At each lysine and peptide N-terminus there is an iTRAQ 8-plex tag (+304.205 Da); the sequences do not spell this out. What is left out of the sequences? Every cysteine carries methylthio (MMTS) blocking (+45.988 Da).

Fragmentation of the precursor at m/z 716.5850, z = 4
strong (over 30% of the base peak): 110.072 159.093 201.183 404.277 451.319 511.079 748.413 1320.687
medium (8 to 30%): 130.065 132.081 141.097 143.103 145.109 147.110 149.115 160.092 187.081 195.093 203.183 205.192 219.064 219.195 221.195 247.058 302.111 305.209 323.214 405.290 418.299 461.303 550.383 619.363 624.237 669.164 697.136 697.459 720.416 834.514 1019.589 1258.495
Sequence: VGTGEPCCDWVGDEGAGHFVK - 0.99
Calculated mass: 2862.3059 Da
Error: +1.7 ppm
Matched intensity: 61%
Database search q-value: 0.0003
Protein match: 6-phosphogluconate dehydrogenase, decarboxylating (PGD, P52209)
Location: 164-184
Interpreted peaks:
110.072,imm(H)
159.093,imm(W)
219.064,int PC-CO
247.058,int PC
302.111,int DW
404.277,b1
451.319,y1
461.303,b2
511.079,int PCCD
550.383,y2
619.363,b4
697.459,y3
720.416,a5
748.413,b5
834.514,y4
1019.589,y7
1258.495,b9
1320.687,y10

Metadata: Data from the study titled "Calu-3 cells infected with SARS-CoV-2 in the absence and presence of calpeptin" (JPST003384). This sample is of Homo sapiens origin. Enzyme used for proteolysis: trypsin. Source instrument: TripleTOF 5600.